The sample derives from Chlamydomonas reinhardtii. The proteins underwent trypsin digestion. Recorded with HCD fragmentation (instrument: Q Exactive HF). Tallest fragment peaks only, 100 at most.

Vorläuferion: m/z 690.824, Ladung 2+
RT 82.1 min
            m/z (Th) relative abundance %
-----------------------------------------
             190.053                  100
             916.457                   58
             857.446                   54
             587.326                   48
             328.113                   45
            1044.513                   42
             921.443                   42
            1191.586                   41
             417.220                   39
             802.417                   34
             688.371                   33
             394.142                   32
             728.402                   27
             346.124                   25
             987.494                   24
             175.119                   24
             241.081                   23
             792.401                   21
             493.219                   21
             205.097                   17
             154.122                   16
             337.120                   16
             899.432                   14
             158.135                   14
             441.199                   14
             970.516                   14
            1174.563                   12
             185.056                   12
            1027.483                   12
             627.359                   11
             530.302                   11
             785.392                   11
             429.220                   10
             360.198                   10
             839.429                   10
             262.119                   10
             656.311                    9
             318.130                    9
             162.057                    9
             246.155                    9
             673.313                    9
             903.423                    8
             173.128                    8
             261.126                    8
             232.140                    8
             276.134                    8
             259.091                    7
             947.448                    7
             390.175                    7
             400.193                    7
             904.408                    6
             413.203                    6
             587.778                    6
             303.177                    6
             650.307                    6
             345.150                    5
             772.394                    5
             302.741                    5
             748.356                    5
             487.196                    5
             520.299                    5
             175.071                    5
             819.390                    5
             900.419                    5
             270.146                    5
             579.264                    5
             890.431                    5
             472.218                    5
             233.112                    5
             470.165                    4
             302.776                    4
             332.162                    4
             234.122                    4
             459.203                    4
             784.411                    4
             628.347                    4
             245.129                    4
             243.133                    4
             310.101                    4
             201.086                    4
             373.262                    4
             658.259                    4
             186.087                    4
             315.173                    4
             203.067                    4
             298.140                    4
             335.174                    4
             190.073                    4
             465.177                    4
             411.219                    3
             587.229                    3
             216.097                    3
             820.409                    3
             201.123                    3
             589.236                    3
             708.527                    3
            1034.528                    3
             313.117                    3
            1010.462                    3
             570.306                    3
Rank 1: (ac)-M(ox)FGANNTGLGGGAR - 99%
Modifications: acetylation on the N-terminus and oxidation on M1 | Formula: C56H89N19O20S | Backbone bonds with an ion: 13 of 13 | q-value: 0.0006 | Taxon: Chlamydomonas reinhardtii | Neutral mass: 1379.633 Da | Order not shown by the fragments: none
Labelled peaks: 162.057 = a1, 175.119 = y1, 186.087 = internal AN, 190.053 = b1, 205.097 = internal FG, 216.097 = internal NT, 246.155 = y2, 276.134 = internal FGA, 303.177 = y3, 337.120 = b2, 360.198 = y4, 390.175 = internal FGAN, 394.142 = b3, 400.193 = y5-NH3, 417.220 = y5, 465.177 = b4, 530.302 = y6, 587.326 = y7, 587.778 = y13-NH3^2+, 688.371 = y8, 784.411 = y9-H2O, 785.392 = y9-NH3, 802.417 = y9, 899.432 = y10-NH3, 900.419 = b9-CH4SO, 916.457 = y10, 987.494 = y11, 1027.483 = y12-NH3, 1044.513 = y12, 1174.563 = y13-NH3, 1191.586 = y13